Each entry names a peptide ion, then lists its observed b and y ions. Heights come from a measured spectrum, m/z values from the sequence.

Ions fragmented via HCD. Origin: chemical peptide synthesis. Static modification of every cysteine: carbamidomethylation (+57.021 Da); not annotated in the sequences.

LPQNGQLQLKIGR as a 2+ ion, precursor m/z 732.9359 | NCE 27
175.119, 4 (y(1))
211.144, 3 (b(2))
232.140, 16 (y(2))
339.203, 3 (b(3))
345.224, 10 (y(3))
473.319, 4 (y(4))
563.838, 3 (y(10)++)
586.404, 7 (y(5))
627.867, 18 (y(11)++)
676.394, 100 (y(12)++)
714.462, 8 (y(6))
827.546, 9 (y(7))
955.605, 4 (y(8))
1012.626, 12 (y(9))
1120.647, 4 (b(10))
1126.669, 13 (y(10))
1233.731, 4 (b(11))
1254.728, 11 (y(11))

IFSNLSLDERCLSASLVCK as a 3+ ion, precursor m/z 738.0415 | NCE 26
147.113, 6 (y(1))
261.160, 26 (b(2))
307.143, 3 (y(2))
348.192, 2 (b(3))
462.235, 3 (b(4))
575.319, 8 (b(5))
661.831, 10 (y(11)++)
662.351, 15 (b(6))
677.365, 3 (y(6))
719.345, 9 (y(12)++)
764.397, 2 (y(7))
768.380, 2 (b(13)++)
775.887, 9 (y(13)++)
819.403, 44 (y(14)++)
875.945, 10 (y(15)++)
932.966, 11 (y(16)++)
976.482, 100 (y(17)++)
1050.017, 20 (y(18)++)

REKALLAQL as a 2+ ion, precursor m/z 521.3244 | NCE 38
132.102, 29 (y(1))
260.160, 20 (y(2))
286.151, 11 (b(2))
299.687, 17 (b(5)++)
331.198, 4 (y(3))
356.229, 14 (b(6)++)
391.748, 9 (b(7)++)
414.246, 14 (b(3))
455.777, 8 (b(8)++)
485.283, 45 (b(4))
598.367, 100 (b(5))
711.451, 97 (b(6))
782.488, 97 (b(7))
910.547, 20 (b(8))

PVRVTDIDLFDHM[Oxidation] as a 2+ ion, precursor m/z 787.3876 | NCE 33
166.053, 61 (y(1))
197.128, 8 (b(2))
303.112, 47 (y(2))
353.230, 6 (b(3))
418.139, 13 (y(3))
448.745, 16 (b(8)++)
505.287, 5 (b(9)++)
565.208, 10 (y(4))
636.335, 7 (b(11)++)
668.373, 42 (b(6))
678.292, 10 (y(5))
704.865, 36 (b(12)++)
781.457, 10 (b(7))
793.319, 4 (y(6))
896.484, 65 (b(8))
906.403, 6 (y(7))
1009.568, 25 (b(9))
1156.636, 30 (b(10))
1271.663, 100 (b(11))
1408.722, 5 (b(12))

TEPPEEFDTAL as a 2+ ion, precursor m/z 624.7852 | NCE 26
132.102, 63 (y(1))
203.139, 47 (y(2))
231.098, 100 (b(2))
304.187, 8 (y(3))
683.288, 34 (b(6))
830.357, 25 (b(7))
945.384, 26 (b(8))
1018.473, 39 (y(9))
1046.431, 57 (b(9))
1117.468, 51 (b(10))

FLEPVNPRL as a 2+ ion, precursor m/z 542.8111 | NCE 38
132.102, 1 (y(1))
250.153, 1 (y(4)++)
261.160, 38 (b(2))
288.203, 1 (y(2))
348.214, 11 (y(6)++)
385.256, 34 (y(3))
390.202, 2 (b(3))
487.255, 1 (b(4))
499.299, 27 (y(4))
598.367, 14 (y(5))
695.420, 100 (y(6))
824.462, 30 (y(7))
937.547, 4 (y(8))